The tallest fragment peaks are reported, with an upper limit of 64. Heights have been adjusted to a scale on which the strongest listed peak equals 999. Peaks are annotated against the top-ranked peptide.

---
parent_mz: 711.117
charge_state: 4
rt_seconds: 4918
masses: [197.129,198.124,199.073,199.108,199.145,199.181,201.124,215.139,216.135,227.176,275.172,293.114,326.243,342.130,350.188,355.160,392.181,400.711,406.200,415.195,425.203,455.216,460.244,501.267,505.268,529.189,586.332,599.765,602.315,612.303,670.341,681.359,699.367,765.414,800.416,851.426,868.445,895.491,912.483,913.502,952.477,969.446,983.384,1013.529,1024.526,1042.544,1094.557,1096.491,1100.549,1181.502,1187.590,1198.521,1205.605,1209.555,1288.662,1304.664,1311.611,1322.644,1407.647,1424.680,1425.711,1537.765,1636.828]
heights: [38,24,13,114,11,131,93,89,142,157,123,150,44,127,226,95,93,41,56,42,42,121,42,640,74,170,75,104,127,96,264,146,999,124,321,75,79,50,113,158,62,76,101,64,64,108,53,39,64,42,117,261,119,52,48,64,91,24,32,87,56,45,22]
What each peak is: 275.172 [y2]; 501.267 [y4]; 602.315 [y5]; 699.367 [y6]; 350.188 [y6 2+]; 800.416 [y7]; 400.711 [y7 2+]; 913.502 [y8]; 1042.544 [y9]; 1205.605 [y10]; 1304.664 [y11]; 216.135 [b2]; 670.341 [b6]; 969.446 [b9]; 1198.521 [b11]; 599.765 [b11 2+]; 1311.611 [b12]; 1424.680 [b13]; 1537.765 [b14]; 681.359 [y6-H2O]; 895.491 [y8-H2O]; 1024.526 [y9-H2O]; 1187.590 [y10-H2O]; 198.124 [b2-H2O]; 199.108 [b2-NH3]; 425.203 [b4-NH3]; 1181.502 [b11-NH3]; 197.129 [int LT-H2O]; 199.181 [int IL-CO]; 215.139 [int LT]; 227.176 [int IL]; 293.114 [int YE]; 326.243 [int LIV]; 342.130 [int PED]; 355.160 [int PEQ]; 392.181 [int VYE]; 406.200 [int YEL]; 455.216 [int PEDL]; 505.268 [int IVYE]; 529.189 [int PSDND]
Proposed peptide: SKPEDLPSDNDILIVYELTPTPEQK
Probability correct: 99%
Calculated mass: 2840.4331 Da
Residues the ladder does not order: S1-K2, P3-L6, P7-D9, N10-D11, P22-E23, Q24-K25
Further peaks fit a co-eluting peptide: NGSGVVFGQTSSTFTFADLAK (3+), giving 415.195 [b5]; 765.414 [y7]; 912.483 [y8]; 1013.529 [y9]

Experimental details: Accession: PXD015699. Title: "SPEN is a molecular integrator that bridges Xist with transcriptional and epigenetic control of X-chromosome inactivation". The sample comes from Mus musculus. Recorded for this sample: material: nuclear extract; extract: GFP-trap immunoprecipitate. Digestion: trypsin. The instrument in this experiment was Q Exactive HF-X; ions were fragmented by HCD.